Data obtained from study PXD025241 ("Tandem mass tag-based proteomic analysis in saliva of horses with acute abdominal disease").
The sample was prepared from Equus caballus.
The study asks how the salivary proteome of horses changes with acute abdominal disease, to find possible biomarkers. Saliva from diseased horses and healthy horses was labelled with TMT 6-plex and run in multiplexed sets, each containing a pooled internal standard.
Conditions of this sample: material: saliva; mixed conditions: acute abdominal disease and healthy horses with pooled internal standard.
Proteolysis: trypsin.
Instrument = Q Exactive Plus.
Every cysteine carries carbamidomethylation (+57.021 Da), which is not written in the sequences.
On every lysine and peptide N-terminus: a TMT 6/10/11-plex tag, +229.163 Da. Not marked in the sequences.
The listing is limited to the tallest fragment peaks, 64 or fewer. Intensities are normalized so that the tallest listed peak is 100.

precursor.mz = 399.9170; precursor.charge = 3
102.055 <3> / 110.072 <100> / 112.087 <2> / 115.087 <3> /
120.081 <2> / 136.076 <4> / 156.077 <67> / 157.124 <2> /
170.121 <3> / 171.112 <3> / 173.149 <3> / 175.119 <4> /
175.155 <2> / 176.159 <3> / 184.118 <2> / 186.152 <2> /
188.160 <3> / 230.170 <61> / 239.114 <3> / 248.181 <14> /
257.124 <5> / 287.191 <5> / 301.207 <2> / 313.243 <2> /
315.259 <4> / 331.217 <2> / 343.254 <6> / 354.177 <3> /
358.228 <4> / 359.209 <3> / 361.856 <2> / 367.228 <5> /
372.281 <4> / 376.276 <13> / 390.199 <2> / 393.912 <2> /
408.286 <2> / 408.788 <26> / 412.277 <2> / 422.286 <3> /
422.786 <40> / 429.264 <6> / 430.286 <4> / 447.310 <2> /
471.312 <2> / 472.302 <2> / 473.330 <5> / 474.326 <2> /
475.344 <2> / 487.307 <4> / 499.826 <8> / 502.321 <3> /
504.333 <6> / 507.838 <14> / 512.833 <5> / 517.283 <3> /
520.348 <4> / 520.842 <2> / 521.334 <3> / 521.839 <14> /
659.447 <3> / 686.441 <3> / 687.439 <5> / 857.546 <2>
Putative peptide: LSGKPTH
Confidence: 98%
Other possibilities: none found
PTMs: only the fixed ones
Elemental formula: C48[13C]8H94N12[15N]2O14
Precursor mass error: +0.7 ppm
Bonds covered: 6 of 6
Specificity: one end was not made by the enzyme
Order not shown by the fragments: none
Fragment matches:
102.055 <3> ? / 110.072 <100> immonium H / 112.087 <2> ? / 115.087 <3> ? /
120.081 <2> ? / 136.076 <4> ? / 156.077 <67> y1 / 157.124 <2> ? /
170.121 <3> ? / 171.112 <3> ? / 173.149 <3> ? / 175.119 <4> ? /
175.155 <2> ? / 176.159 <3> ? / 184.118 <2> ? / 186.152 <2> ? /
188.160 <3> ? / 230.170 <61> intact tag / 239.114 <3> y2-H2O / 248.181 <14> ? /
257.124 <5> y2 / 287.191 <5> ? / 301.207 <2> ? / 313.243 <2> ? /
315.259 <4> a1 / 331.217 <2> ? / 343.254 <6> b1 / 354.177 <3> y3 /
358.228 <4> ? / 359.209 <3> ? / 361.856 <2> ? / 367.228 <5> ? /
372.281 <4> ? / 376.276 <13> ? / 390.199 <2> ? / 393.912 <2> prec-H2O^3 /
408.286 <2> ? / 408.788 <26> ? / 412.277 <2> b2-H2O / 422.286 <3> ? /
422.786 <40> b4^2 / 429.264 <6> ? / 430.286 <4> b2 / 447.310 <2> ? /
471.312 <2> b5^2 / 472.302 <2> ? / 473.330 <5> ? / 474.326 <2> ? /
475.344 <2> ? / 487.307 <4> b3 / 499.826 <8> ? / 502.321 <3> internal SGK /
504.333 <6> ? / 507.838 <14> ? / 512.833 <5> b6-H2O^2 / 517.283 <3> ? /
520.348 <4> ? / 520.842 <2> ? / 521.334 <3> ? / 521.839 <14> b6^2 /
659.447 <3> ? / 686.441 <3> ? / 687.439 <5> ? / 857.546 <2> ?